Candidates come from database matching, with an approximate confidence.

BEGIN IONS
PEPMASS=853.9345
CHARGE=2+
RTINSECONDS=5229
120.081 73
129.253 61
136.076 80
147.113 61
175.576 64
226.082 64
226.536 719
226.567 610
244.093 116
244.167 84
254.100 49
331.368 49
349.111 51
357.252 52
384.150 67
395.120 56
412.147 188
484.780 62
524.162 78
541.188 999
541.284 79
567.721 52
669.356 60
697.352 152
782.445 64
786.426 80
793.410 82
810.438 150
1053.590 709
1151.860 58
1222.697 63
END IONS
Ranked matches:
- (pyro)-QGENEIPGLTDNVLPK - 90%
Modified residues: cyclisation to pyroglutamate on the N-terminus; Intensity explained: 50%; Measured neutral mass: 1705.854 Da; Order taken from the database: Q1-N4, P7-L9, T10-V13
Assignments:
  147.11 y1
  244.17 y2
  357.25 y3
  786.43 y7
  1053.59 y10
  412.15 b4
  541.19 b5
  395.12 b4-NH3
  524.16 b5-NH3
  384.15 a4
  226.08 internal EN-H2O
  244.09 internal EN

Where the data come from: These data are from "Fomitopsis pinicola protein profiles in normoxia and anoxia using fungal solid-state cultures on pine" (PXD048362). Organism(s): Fomitopsis pinicola. The digest was prepared with trypsin. Run on Orbitrap Exploris 480.